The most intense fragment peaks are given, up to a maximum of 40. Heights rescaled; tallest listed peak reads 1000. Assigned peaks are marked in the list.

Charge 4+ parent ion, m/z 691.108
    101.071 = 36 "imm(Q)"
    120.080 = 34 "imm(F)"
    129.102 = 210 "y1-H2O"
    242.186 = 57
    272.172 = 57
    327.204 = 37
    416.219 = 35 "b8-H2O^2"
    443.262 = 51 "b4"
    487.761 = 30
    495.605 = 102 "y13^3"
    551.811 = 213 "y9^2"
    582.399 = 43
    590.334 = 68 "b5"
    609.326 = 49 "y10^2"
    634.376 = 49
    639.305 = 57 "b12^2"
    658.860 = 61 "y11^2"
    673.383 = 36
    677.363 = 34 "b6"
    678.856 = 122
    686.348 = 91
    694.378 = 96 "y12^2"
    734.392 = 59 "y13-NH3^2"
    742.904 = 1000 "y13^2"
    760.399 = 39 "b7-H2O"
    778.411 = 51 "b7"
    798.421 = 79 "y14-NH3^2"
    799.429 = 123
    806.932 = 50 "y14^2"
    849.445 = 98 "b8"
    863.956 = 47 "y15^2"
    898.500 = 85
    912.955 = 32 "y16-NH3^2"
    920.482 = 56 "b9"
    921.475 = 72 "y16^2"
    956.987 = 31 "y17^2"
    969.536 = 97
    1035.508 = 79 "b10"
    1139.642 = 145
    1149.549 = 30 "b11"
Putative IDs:
- KSQVFSTAADNQPAVDIRICQGERK 0.99
Formula: C116H193N37O39S
Calculated mass: 2760.3977 Da
Cleavages seen: 13 of 24
Organism: Akkermansia muciniphila
Order not fixed by the main ion series: K1-V4, I17-K25
Probably mixed in: LKGLAVISTPEPR [z=2] - b2 242.186, y2 272.172, b6 582.399, y6 686.348, y7 799.429, y8 898.500, y9 969.536, y11 1139.642

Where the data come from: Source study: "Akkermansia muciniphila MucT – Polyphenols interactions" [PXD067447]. Sample source (organism): Akkermansia muciniphila ATCC BAA-835. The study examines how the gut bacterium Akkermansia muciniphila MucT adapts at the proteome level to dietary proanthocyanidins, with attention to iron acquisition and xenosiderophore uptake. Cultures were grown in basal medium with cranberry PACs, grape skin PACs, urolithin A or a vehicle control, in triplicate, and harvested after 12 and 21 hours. Recorded for this sample: strain: MucT (ATCC BAA-835); material: cells; medium: basal medium; treatment: vehicle control; time: 21 h. Cleavage enzyme: trypsin. Tandem mass spectra were obtained on Orbitrap Exploris 480 by means of HCD fragmentation.